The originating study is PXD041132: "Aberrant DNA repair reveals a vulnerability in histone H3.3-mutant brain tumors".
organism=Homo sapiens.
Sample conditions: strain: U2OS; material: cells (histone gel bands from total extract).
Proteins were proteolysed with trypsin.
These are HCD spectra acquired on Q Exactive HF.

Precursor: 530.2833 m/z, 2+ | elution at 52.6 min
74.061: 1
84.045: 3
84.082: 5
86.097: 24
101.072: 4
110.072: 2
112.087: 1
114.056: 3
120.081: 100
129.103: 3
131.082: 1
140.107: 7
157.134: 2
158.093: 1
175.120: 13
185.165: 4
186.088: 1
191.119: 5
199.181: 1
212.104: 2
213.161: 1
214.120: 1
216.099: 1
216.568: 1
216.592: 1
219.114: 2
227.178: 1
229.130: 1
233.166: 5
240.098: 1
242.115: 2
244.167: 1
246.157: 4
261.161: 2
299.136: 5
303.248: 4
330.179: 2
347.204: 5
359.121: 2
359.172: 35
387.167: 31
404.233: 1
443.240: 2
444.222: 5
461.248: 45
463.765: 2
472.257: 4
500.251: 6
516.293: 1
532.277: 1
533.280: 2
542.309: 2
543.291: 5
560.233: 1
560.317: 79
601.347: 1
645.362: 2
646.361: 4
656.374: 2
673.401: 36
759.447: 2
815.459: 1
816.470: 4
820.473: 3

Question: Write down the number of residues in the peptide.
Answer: Its length is 10 residues.

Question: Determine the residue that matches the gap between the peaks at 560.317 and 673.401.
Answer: The gap amounts to 113.084; the matching residue is leucine or isoleucine (L/I) at residue mass 113.084.

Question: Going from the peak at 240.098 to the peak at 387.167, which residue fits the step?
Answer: The observed gap, 147.069, agrees with the residue mass of phenylalanine (F), 147.068.

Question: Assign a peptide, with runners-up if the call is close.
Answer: (pyro)-QGAFLVNTAR
Estimated confidence: high, 99%

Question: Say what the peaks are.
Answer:
y_1 +R	175.120
y_2 +A	246.157
y_3 +T	347.204
y_4 +N	461.248
y_5 +V	560.317
y_6 +L	673.401
y_7 +F	820.473
b_3 +(pyro)-QGA	240.098
b_4 +F	387.167
b_5 +L	500.251
y_1-NH3	158.093
y_2-NH3	229.130
y_3-NH3	330.179
y_4-H2O	443.240
y_4-NH3	444.222
y_5-H2O	542.309
y_5-NH3	543.291
y_6-NH3	656.374
a_1	84.045
a_3	212.104
a_4	359.172
a_5	472.257
LV-CO internal	185.165
AF-CO internal	191.119
LV internal	213.161
VN internal	214.120
NT internal	216.099
AF internal	219.114
FL-CO internal	233.166
FL internal	261.161
T immonium	74.061
L/I immonium	86.097
Q immonium	101.072
R-NH3 immonium	112.087
F immonium	120.081

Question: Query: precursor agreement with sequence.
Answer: Calculation gives m/z 530.2827, hence an error of +1.1 ppm.

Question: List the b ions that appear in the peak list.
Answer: b3, b4 and b5.

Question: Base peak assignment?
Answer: m/z 120.081, ion F immonium, the immonium ion of phenylalanine.

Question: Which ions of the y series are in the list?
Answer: y1, y2, y3, y4, y5, y6 and y7.